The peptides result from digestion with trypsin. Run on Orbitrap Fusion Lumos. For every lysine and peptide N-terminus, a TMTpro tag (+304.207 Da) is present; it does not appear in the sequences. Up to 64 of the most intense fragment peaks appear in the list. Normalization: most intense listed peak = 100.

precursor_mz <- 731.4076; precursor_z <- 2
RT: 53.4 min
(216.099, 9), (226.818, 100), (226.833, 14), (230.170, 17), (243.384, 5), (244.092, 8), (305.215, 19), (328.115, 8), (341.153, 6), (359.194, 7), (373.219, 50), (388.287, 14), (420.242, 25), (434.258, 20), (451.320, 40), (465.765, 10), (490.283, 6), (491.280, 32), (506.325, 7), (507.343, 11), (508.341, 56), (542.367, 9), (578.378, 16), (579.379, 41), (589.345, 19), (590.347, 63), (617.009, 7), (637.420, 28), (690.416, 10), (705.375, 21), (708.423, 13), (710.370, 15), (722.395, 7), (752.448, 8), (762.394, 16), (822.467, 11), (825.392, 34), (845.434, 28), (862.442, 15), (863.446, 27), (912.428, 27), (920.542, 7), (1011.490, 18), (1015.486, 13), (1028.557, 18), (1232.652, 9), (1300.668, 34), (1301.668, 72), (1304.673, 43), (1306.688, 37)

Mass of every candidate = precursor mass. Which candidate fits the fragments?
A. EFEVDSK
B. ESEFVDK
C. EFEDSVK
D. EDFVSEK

Answer C: EFEDSVK.

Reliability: 0.95
Ion assignments:
| m/z | ion |
|---|---|
| 451.320 | y1 |
| 825.392 | b4 |
| 637.420 | y3 |
| 912.428 | b5 |
| 434.258 | b1 |
| 305.215 | whole tag |
| 1028.557 | y6 |
| 1011.490 | b6 |
| 710.370 | b3 |
| 752.448 | y4 |